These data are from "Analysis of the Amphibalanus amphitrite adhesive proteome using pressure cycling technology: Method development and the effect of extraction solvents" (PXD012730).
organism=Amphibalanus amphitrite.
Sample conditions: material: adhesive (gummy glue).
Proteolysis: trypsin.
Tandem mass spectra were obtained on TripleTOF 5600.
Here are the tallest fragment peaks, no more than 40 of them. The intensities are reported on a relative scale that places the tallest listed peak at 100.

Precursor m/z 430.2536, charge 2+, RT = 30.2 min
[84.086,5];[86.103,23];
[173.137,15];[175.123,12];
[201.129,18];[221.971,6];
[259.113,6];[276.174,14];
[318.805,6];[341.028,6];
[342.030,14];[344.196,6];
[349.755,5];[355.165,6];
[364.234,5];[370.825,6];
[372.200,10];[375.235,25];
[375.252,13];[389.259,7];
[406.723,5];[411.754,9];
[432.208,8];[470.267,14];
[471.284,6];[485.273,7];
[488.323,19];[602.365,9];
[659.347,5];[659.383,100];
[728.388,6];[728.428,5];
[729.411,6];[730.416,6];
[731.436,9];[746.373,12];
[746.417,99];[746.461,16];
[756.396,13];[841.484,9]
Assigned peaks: y6 at 659.383, y7 at 746.417, y3 at 375.235, y4 at 488.323, b2 at 201.129, y2 at 276.174, y1 at 175.123, b4 at 372.200, y5 at 602.365, b5 at 485.273, y4-NH3 at 471.284, a4 at 344.196, y7-H2O at 728.388, b4-NH3 at 355.165, y7-NH3 at 729.411
First choice: LSGNIVTR (firm)
Calculated monoisotopic mass: 858.4923 Da | Error: +0.4 ppm | Matched intensity: 60% | From protein: Apolipophorin (APLP_1, A0A6A4WKX6) | Taxon: Amphibalanus amphitrite | Neutral mass: 858.493 Da | Residues the ladder does not order: none